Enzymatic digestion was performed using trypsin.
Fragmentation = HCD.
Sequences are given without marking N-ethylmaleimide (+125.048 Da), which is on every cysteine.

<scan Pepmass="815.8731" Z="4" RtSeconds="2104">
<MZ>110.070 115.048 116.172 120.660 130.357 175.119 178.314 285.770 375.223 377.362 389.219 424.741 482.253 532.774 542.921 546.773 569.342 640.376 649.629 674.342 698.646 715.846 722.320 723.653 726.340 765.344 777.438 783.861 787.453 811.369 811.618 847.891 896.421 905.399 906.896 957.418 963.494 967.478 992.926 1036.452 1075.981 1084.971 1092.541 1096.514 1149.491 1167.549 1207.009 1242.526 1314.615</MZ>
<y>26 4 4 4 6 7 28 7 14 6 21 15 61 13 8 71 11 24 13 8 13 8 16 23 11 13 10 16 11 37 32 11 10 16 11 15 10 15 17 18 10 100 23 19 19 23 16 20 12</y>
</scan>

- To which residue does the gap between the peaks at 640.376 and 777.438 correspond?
  The difference is 137.062, which corresponds to histidine (H), residue mass 137.059.

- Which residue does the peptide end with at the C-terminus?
  R (arginine).

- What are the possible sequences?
  LREAVAHADEPSATMDDHFAEAQQHQAER
How sure: 0.99

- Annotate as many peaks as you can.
  - y19^2, 1084.97
- b10^2, 546.77
- b9^2, 482.25
- precursor-18^4, 811.37
- precursor-17^4, 811.62
- imm H, 110.07
- b6, 640.38
- b10, 1092.54
- y10, 1167.55
- y19^3, 723.65
- b7^2, 389.22
- y22^2, 1242.53
- y20^2, 1149.49
- y9, 1096.51
- y18^2, 1036.45
- y17^2, 992.93
- b17^2, 905.40
- y21^2, 1207.01
- b20^3, 722.32
- y13^2, 783.86
- y8, 967.48
- y16^2, 957.42
- b8^2, 424.74
- b21^3, 765.34
- b19^3, 698.65
- b18^3, 649.63
- y11, 1314.62
- y12^2, 726.34
- b16^2, 847.89
- b5, 569.34
- y15^2, 906.90
- b9, 963.49
- y19-18^2, 1075.98
- b7, 777.44
- y7, 896.42
- b14-18^2, 715.85
- b13^2, 674.34
- y1, 175.12

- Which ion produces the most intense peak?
  The m/z 1084.971 peak is y19^2, meaning the last 19 residues (PSATMDDHFAEAQQHQAER), charge 2+.